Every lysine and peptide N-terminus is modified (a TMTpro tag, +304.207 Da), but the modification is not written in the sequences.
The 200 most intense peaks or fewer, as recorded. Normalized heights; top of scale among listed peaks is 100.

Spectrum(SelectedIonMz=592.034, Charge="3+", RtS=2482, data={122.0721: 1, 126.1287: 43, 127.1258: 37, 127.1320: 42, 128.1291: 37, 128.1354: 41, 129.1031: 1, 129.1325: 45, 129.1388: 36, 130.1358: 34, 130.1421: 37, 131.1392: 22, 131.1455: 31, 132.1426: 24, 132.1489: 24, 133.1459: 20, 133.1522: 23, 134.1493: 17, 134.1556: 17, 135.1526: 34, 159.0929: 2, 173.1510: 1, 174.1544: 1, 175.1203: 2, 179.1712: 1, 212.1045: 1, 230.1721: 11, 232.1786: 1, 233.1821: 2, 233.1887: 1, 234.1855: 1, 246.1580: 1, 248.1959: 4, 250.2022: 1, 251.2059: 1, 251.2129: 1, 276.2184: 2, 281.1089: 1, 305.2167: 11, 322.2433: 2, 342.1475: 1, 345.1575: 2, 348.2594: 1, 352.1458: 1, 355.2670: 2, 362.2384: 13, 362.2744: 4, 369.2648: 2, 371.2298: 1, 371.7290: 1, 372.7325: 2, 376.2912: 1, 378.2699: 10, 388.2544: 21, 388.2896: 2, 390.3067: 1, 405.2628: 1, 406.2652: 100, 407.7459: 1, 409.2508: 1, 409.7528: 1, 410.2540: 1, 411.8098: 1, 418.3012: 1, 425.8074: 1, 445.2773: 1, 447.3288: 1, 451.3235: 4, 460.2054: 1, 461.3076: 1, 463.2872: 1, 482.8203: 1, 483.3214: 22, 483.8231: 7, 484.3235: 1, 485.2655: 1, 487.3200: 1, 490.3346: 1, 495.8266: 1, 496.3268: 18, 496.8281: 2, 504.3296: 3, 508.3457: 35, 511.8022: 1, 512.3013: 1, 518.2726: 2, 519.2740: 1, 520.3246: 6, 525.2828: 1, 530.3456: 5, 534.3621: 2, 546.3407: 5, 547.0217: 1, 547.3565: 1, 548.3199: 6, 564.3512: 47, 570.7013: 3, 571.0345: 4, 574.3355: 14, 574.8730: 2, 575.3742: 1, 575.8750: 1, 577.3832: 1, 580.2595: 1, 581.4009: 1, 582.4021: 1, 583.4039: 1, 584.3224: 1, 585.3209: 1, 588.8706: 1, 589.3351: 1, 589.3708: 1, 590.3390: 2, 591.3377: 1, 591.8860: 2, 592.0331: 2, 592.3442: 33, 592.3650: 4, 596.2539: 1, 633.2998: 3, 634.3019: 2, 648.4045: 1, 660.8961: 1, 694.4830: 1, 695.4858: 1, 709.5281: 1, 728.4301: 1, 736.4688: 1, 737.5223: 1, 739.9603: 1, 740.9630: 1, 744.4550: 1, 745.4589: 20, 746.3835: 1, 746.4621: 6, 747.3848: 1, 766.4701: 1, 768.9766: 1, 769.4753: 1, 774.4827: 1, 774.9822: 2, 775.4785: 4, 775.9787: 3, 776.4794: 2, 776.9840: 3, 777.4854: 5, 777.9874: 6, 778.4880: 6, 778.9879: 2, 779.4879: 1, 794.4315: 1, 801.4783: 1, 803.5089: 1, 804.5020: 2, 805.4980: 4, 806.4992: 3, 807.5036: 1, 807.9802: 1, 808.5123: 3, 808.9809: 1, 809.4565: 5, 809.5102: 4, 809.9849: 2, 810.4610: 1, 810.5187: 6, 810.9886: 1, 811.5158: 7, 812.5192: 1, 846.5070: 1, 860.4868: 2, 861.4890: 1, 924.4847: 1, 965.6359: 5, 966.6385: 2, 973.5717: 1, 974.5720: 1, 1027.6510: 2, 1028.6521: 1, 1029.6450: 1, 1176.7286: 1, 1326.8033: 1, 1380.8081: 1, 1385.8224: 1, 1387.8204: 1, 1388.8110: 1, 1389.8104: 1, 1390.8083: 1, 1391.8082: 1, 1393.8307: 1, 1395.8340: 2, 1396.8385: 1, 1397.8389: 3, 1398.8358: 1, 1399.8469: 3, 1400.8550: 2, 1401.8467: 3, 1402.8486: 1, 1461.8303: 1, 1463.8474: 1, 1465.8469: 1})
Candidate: KIDPNM(+15.99)K
Certainty: more likely than not
Peak identities: 451.3235 y1, 809.4565 y4, 924.4847 y5, 737.5223 b1, 369.2648 b1++, 425.8074 b2++, 965.6359 b3, 483.3214 b3++, 1176.7286 b5, 588.8706 b5++, 534.3621 y2-CH4SO, 648.4045 y3-CH4SO, 745.4589 y4-CH4SO, 860.4868 y5-CH4SO, 973.5717 y6-CH4SO, 709.5281 a1, 570.7013 precursor-CH4SO+++, 592.0331 precursor+++, 305.2167 tag ion, 126.1287 reporter, 127.1258 reporter, 127.1320 reporter, 128.1291 reporter, 128.1354 reporter, 129.1325 reporter, 129.1388 reporter, 130.1358 reporter, 130.1421 reporter, 131.1392 reporter, 131.1455 reporter, 132.1426 reporter, 132.1489 reporter, 133.1459 reporter, 133.1522 reporter, 134.1493 reporter, 134.1556 reporter, 135.1526 reporter, 483.8231 b3++ iso1, 484.3235 b3++ iso2, 571.0345 precursor-CH4SO+++ iso1, 589.3708 b5++ iso1, 746.4621 y4-CH4SO iso1, 810.4610 y4 iso1, 861.4890 y5-CH4SO iso1, 966.6385 b3 iso1, 974.5720 y6-CH4SO iso1

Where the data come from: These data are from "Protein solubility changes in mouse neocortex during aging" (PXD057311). Organism: Mus musculus. The sample was digested using trypsin. Run on Orbitrap Exploris 480, fragmented with HCD.